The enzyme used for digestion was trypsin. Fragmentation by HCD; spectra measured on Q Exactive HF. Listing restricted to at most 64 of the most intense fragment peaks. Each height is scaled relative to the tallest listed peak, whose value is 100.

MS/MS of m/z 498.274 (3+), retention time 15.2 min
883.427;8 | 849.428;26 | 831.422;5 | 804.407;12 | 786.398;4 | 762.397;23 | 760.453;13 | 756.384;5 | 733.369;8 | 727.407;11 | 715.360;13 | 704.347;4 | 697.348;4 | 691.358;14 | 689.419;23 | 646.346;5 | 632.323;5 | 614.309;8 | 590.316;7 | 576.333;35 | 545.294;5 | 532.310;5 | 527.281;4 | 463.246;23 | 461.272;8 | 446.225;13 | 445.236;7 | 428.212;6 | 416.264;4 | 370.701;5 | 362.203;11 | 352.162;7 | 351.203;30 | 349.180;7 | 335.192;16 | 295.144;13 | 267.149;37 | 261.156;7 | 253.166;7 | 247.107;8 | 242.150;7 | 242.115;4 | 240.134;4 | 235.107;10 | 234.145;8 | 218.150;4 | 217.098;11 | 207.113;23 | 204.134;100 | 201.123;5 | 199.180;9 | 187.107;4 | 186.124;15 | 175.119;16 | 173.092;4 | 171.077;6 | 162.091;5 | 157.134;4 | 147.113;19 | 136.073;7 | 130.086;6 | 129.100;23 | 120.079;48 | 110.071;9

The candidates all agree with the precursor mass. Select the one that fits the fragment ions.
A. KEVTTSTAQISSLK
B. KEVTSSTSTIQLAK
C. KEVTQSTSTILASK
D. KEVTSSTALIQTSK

D, which is KEVTSSTALIQTSK.

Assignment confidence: 99%
Assignments:
ion	m/z
y_5	576.333
y_6	689.419
y_4	463.246
y_1-H2O	129.100
y_1	147.113
y_3	335.192
b_7-H2O	715.360
y_7	760.453
y_4-NH3	446.225
b_8	804.407
y_2	234.145
b_7	733.369
b_6-H2O	614.309
y_4-H2O	445.236
y_1-NH3	130.086
b_6	632.323
b_5	545.294
b_5-H2O	527.281
b_2-H2O	240.134
b_8-H2O	786.398